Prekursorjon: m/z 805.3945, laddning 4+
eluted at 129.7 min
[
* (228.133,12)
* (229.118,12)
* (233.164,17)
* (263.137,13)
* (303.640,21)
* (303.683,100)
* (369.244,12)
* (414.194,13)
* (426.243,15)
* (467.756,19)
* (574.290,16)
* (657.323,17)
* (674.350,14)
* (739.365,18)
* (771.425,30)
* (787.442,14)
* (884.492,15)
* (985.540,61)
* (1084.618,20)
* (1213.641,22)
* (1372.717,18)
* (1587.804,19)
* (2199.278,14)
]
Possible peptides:
#1 FLNDLALIADTDEAESESAEVTLMTLHAAK, 90%
Modified residues: none | Chemical formula: C139H224N34O51S | Calculated mass: 3217.5700 Da | Share of listed intensity explained: 52% | Cleavages seen: 9 of 29 | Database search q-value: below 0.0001 | Protein: ATP-dependent DNA helicase (pcrA, A0AAX1K3J8) | Residues: 537-566 | Precursor neutral mass: 3217.549 Da | Order not fixed by the main ion series: F1-A6, I8-E15, S16-A19, M24-L26, H27-K30
Assignments: y4 = 426.243 | y7 = 771.425 | y8 = 884.492 | y9 = 985.540 | y10 = 1084.618 | y11 = 1213.641 | y15 = 1587.804 | b6 = 674.350 | b7 = 787.442 | b6-NH3 = 657.323 | a2 = 233.164 | internal LN = 228.133 | internal DL = 229.118

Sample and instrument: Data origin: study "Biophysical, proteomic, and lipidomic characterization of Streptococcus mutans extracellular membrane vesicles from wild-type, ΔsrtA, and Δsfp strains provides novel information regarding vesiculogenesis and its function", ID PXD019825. Biological source: Streptococcus mutans serotype C. Recorded for this sample: material: cytoplasmic membrane; medium: Terleckyj defined medium; genotype: wild type. Proteolysis was carried out with trypsin. Spectra from Q Exactive HF.